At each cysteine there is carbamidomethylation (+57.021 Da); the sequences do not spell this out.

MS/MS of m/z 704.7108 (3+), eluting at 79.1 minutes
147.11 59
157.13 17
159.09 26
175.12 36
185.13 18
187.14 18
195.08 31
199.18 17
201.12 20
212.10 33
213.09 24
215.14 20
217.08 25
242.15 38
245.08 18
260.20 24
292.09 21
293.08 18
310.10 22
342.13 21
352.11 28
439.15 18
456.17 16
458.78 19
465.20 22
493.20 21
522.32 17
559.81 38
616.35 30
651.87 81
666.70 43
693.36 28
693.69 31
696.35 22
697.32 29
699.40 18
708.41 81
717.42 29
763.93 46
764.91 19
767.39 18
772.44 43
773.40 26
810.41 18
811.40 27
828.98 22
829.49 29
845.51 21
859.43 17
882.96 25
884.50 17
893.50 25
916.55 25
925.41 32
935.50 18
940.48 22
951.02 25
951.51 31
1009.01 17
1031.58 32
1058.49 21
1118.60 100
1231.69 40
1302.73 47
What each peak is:
y1+ +K 147.11
y2+ +L 260.20
y6+ 717.42
y7+ +K 845.51
y8+ +A 916.55
y8++ 458.78
y9+ +D 1031.58
y10+ +S 1118.60
y10++ 559.81
y11+ +I 1231.69
y11++ 616.35
y12+ +A 1302.73
y12++ 651.87
y13++ +I 708.41
y14++ +Q 772.44
y15++ +L 828.98
y16++ +E 893.50
y17++ +D 951.02
y18+++ +P 666.70
b2+ +NP 212.10
b4+ +DE 456.17
b6+ +LQ 697.32
b7+ +I 810.41
y6-H2O+ 699.40
y14-NH3++ 763.93
y16-H2O++ 884.50
b2-NH3+ 195.08
b3-NH3+ 310.10
b4-NH3+ 439.15
internal-IA-CO 157.13
internal-IA 185.13
internal-LT-CO 187.14
internal-IS 201.12
internal-PD 213.09
internal-LT 215.14
internal-DE-CO 217.08
internal-LQ 242.15
internal-DE 245.08
internal-PDE 342.13
internal-PDELQI 696.35
Candidate sequences:
1) NPDELQIAISDAKENLTLK, probability 99%
Elemental formula: C91H154N24O33
Precursor mass error: -0.2 ppm
Backbone bonds with an ion: 15 of 18
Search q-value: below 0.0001

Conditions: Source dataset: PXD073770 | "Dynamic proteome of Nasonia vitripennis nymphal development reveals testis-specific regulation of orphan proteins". Species of origin: Nasonia vitripennis. The proteins had been digested by trypsin. Measurements were performed with Q Exactive HF as the instrument.